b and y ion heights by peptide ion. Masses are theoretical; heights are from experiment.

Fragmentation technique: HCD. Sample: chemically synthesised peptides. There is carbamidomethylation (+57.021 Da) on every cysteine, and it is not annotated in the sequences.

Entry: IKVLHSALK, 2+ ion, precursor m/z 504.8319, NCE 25
147.113 → 102 y1, 242.186 → 306 b2, 260.197 → 29 y2, 331.234 → 16 y3, 341.255 → 109 b3,
375.237 → 11 b7²⁺, 384.242 → 38 y7²⁺, 418.266 → 73 y4, 431.779 → 27 b8²⁺, 448.290 → 448 y8²⁺,
454.339 → 35 b4, 555.325 → 146 y5, 591.398 → 46 b5, 668.409 → 305 y6, 678.430 → 10 b6,
749.467 → 60 b7, 767.477 → 1000 y7, 862.551 → 114 b8, 895.572 → 57 y8

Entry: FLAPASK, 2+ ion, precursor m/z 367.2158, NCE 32
147.113 → 123 y1, 201.621 → 81 y4²⁺, 234.145 → 437 y2, 237.140 → 13 y5²⁺, 261.160 → 344 b2,
305.182 → 167 y3, 332.197 → 22 b3, 402.235 → 953 y4, 473.272 → 1000 y5, 586.356 → 243 y6

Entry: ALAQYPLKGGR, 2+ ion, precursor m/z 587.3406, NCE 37
175.119 → 51 y1, 185.128 → 401 b2, 232.140 → 9 y2, 256.166 → 96 b3, 265.674 → 4 y5²⁺,
289.162 → 106 y3, 314.200 → 106 y6²⁺, 384.224 → 51 b4, 395.732 → 70 y7²⁺, 417.257 → 88 y4,
459.761 → 11 y8²⁺, 495.280 → 60 y9²⁺, 530.341 → 63 y5, 547.287 → 13 b5, 551.822 → 23 y10²⁺,
627.394 → 1000 y6, 790.457 → 383 y7, 918.516 → 150 y8, 989.553 → 247 y9

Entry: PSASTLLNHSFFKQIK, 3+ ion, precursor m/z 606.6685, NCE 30
147.113 → 362 y1, 185.092 → 458 b2, 256.129 → 90 b3, 260.197 → 229 y2, 343.161 → 516 b4,
388.255 → 96 y3, 504.759 → 68 b10²⁺, 574.814 → 76 y9²⁺, 631.356 → 99 y10²⁺, 663.419 → 71 y5,
687.898 → 89 y11²⁺, 781.938 → 302 y13²⁺, 810.487 → 201 y6, 817.457 → 495 y14²⁺, 860.973 → 1000 y15²⁺,
897.519 → 307 y7

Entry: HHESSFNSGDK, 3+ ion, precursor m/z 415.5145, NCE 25
147.113 → 291 y1, 202.587 → 113 b3²⁺, 246.104 → 348 b4²⁺, 275.125 → 402 b2, 289.620 → 114 b5²⁺,
319.161 → 189 y3, 334.156 → 52 y6²⁺, 377.672 → 42 y7²⁺, 404.168 → 146 b3, 406.193 → 681 y4,
420.175 → 130 b7²⁺, 491.200 → 61 b4, 520.236 → 1000 y5, 578.232 → 458 b5, 667.305 → 286 y6,
725.300 → 167 b6, 754.337 → 147 y7

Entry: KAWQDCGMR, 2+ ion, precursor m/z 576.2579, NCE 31
175.119 → 112 y1, 200.139 → 135 b2, 306.159 → 11 y2, 363.181 → 72 y3, 386.219 → 85 b3,
476.692 → 61 y7²⁺, 514.277 → 12 b4, 523.212 → 406 y4, 629.304 → 63 b5, 638.238 → 350 y5,
766.297 → 485 y6, 846.356 → 12 b7, 952.376 → 986 y7, 977.397 → 13 b8, 1023.414 → 1000 y8

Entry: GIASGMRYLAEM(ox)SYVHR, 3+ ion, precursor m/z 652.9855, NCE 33
171.113 → 496 b2, 175.119 → 330 y1, 242.150 → 124 b3, 312.178 → 74 y2, 329.182 → 23 b4,
404.692 → 73 y6²⁺, 411.246 → 151 y3, 504.732 → 19 y8²⁺, 561.274 → 19 y9²⁺, 574.310 → 146 y4,
575.290 → 28 b11²⁺, 661.342 → 303 y5, 673.345 → 23 b7, 720.856 → 25 y11²⁺, 786.377 → 32 y12²⁺,
808.377 → 119 y6, 814.887 → 209 y13²⁺, 836.408 → 70 b8, 858.403 → 490 y14²⁺, 893.922 → 1000 y15²⁺,
949.492 → 36 b9, 1008.457 → 63 y8, 1020.530 → 76 b10, 1149.572 → 34 b11

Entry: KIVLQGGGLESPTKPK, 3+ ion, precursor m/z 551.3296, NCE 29
147.113 → 37 y1, 242.186 → 93 b2, 244.166 → 389 y2, 285.684 → 470 y5²⁺, 291.702 → 33 b5²⁺,
320.213 → 72 b6²⁺, 329.200 → 424 y6²⁺, 341.255 → 163 b3, 348.724 → 65 b7²⁺, 372.261 → 67 y3,
377.235 → 82 b8²⁺, 393.721 → 86 y7²⁺, 433.777 → 36 b9²⁺, 450.263 → 83 y8²⁺, 454.339 → 170 b4,
473.308 → 117 y4, 478.774 → 60 y9²⁺, 498.298 → 85 b10²⁺, 507.285 → 71 y10²⁺, 535.796 → 144 y11²⁺,
541.814 → 58 b11²⁺, 570.361 → 1000 y5, 582.397 → 136 b5, 599.825 → 199 y12²⁺, 656.367 → 341 y13²⁺,
657.393 → 959 y6, 696.440 → 98 b7, 704.912 → 15 b14²⁺, 705.901 → 701 y14²⁺, 753.462 → 942 b8,
762.443 → 356 y15²⁺, 786.436 → 670 y7, 866.546 → 488 b9, 899.520 → 44 y8, 956.541 → 58 y9,
995.588 → 286 b10, 1013.563 → 46 y10, 1070.584 → 206 y11, 1082.620 → 136 b11, 1198.643 → 41 y12,
1280.721 → 27 b13